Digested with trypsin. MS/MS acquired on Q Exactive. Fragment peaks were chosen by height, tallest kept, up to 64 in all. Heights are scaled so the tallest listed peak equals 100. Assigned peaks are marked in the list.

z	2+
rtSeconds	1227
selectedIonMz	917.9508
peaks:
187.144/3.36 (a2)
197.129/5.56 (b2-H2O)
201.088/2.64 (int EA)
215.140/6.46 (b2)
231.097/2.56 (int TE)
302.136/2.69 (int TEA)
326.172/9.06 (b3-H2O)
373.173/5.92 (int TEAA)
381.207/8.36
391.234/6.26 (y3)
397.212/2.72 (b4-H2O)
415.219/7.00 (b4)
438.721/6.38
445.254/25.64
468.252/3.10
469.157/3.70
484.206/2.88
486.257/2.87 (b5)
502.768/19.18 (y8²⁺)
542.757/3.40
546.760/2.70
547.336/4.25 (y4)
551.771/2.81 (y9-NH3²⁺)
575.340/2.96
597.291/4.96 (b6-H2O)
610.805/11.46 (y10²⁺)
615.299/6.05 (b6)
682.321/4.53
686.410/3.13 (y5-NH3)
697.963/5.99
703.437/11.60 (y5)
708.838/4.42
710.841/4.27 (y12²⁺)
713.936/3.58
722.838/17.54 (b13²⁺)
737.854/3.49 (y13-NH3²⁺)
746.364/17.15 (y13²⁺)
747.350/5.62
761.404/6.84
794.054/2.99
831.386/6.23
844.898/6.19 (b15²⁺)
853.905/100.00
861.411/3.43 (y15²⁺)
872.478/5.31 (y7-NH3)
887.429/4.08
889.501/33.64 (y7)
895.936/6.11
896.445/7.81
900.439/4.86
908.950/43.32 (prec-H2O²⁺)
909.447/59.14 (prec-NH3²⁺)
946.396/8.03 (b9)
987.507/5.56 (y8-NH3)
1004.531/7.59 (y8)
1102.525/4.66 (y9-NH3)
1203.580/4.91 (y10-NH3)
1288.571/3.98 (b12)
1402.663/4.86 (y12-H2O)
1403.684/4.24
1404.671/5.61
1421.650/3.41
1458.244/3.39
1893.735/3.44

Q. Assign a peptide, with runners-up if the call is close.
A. LTEAAETDDGERRPFK
Posterior probability: 0.99
Close rivals: -

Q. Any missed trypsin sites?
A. 1: after R12.

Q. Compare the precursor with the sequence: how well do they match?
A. The error is +0.7 ppm, given a calculated m/z of 917.9501.

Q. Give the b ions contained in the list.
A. b2, b4, b5, b6, b9, b12, b13 and b15.